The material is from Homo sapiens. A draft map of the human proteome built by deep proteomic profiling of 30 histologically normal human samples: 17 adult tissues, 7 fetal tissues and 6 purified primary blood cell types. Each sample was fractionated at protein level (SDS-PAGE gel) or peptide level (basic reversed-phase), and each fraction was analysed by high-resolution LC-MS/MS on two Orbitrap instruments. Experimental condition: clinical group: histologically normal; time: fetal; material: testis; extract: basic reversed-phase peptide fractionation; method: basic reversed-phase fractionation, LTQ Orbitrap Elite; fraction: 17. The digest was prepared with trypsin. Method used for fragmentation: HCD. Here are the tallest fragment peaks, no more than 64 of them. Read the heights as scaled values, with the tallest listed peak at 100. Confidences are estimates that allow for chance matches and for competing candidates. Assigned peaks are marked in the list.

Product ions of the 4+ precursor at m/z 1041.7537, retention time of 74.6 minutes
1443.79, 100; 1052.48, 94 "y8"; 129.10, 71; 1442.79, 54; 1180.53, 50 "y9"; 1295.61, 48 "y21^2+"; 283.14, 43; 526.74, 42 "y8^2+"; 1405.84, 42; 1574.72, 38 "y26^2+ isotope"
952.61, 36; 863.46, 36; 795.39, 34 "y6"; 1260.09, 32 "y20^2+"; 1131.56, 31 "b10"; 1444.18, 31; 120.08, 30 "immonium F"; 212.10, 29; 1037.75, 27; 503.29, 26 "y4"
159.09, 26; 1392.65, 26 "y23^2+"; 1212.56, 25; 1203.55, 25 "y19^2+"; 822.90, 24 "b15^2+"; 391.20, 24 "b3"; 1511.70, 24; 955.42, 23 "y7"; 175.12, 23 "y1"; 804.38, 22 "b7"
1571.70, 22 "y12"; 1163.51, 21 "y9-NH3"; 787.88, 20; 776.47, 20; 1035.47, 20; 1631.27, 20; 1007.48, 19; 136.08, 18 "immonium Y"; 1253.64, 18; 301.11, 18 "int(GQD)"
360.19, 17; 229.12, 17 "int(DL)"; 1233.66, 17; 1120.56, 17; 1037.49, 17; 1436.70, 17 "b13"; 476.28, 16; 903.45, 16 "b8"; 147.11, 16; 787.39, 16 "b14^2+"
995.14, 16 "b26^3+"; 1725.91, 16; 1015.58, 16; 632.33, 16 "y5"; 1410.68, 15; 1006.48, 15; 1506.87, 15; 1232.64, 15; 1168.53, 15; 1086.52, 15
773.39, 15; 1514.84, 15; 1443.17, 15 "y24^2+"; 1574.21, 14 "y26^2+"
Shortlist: {"KFDLGQDVIDFTGHALALYRTDDYLDQPC[+57.0215]YETINR with an M+1 precursor": "90%"}
Elemental formula: C185H276N48O60S | Matched intensity: 47% | Source protein: Rab GDP dissociation inhibitor beta (GDI2, P50395) | Location: 174-208 | Order not shown by the fragments: K1-D3, L4-D7, A17-D23, Y24-D26, T32-N34